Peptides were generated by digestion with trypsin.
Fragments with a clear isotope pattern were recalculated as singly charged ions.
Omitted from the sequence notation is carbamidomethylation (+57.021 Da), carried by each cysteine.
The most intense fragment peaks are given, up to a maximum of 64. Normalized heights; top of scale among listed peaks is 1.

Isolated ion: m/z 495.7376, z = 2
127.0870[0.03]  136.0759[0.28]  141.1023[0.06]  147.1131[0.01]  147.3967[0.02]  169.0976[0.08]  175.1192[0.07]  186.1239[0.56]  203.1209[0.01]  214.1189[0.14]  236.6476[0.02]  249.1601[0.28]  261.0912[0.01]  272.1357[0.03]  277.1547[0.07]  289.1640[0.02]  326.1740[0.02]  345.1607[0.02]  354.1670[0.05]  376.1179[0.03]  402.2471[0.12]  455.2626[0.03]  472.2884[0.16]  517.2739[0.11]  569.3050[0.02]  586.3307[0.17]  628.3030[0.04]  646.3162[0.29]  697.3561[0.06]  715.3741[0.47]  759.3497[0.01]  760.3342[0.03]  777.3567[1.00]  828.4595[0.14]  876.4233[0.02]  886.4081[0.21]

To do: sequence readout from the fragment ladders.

Precursor m/z = 495.7376, charge = 2+, neutral mass = 989.461 Da.

y series read C-terminus first; origin at water plus a proton (19.018):
y1 175.1192: +156.1014 = R
y2 289.1640: +114.0448 = N
y3 402.2471: +113.0831 = L/I
y4 517.2739: +115.0268 = D
y5 646.3162: +129.0423 = E
y6 777.3567: +131.0405 = M
y7 876.4233: +99.0666 = V
Remaining mass between the last y ion and MH+: 114.04 = N

Stepping through the b ions from the N-terminus, beginning from a proton (1.007):
b2 214.1189: +213.1116 = a mass that would fit G + R, or N + V
b3 345.1607: +131.0418 = M

The spectrum is assigned to NVMEDINR, calculated mass 989.460 Da. The mass differences alone cannot distinguish L from I.

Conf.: 99%
Interpreted peaks:
777.36	y6
186.12	a2
646.32	y5
214.12	b2
402.25	y3
517.27	y4
175.12	y1
628.30	y5-H2O
376.12	int. MED
272.14	y2-NH3
760.33	y6-NH3
345.16	b3
876.42	y7
289.16	y2
759.35	y6-H2O
261.09	int. ME